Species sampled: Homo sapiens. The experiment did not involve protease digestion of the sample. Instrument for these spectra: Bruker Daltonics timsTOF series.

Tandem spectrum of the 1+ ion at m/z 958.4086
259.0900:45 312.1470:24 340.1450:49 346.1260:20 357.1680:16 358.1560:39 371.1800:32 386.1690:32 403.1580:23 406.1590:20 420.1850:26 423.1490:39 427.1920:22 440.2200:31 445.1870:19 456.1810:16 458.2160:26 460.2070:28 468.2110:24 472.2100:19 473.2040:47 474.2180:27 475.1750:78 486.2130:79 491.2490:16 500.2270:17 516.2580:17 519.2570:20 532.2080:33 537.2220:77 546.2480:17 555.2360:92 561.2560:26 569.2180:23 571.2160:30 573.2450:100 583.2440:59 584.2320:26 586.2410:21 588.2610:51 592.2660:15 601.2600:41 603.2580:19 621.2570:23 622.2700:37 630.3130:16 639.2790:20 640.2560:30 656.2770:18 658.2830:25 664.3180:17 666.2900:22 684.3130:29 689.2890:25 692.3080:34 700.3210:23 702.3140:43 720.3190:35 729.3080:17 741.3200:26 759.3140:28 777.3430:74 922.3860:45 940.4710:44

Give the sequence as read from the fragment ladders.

The precursor, m/z 958.4086 with charge state 1+, has neutral mass 957.401 Da.

y series | from C-terminus | start H2O + H+ (19.018):
y ion 386.1690: +367.1512 = a gap, not read here
y ion 473.2040: +87.0350 = S
y ion 601.2600: +128.0560 = Q
y ion 700.3210: +99.0610 = V
How far from the last y ion to MH+? 258.09 = possibly E + E

The b ladder begins at 1.007 (a proton) and is read from the N-terminus:
b2 259.0900: +258.0827 = possibly E + E
b3 358.1560: +99.0660 = V
b4 486.2130: +128.0570 = Q
b5 573.2450: +87.0320 = S
b6 720.3190: +147.0740 = F
b7 777.3430: +57.0240 = G
Gap between the last b ion and the whole peptide (MH+, less water): 163.06 = Y

Together the steps give {258.0827}VQSFGY, with each open stretch written as its mass.

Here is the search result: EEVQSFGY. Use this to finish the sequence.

258.0827 Da is EE, whose residues add up to 258.085.
Whole peptide: calculated 957.408 Da, measured 957.401.

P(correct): 99%
Identified fragments: 259.0900: b2; 357.1680: int. EVQ; 358.1560: b3; 386.1690: y3; 420.1850: int. QSFG; 458.2160: a4; 468.2110: b4-H2O; 473.2040: y4; 486.2130: b4; 555.2360: b5-H2O; 573.2450: b5; 583.2440: y5-H2O; 584.2320: y5-NH3; 601.2600: y5; 700.3210: y6; 702.3140: b6-H2O; 720.3190: b6; 759.3140: b7-H2O; 777.3430: b7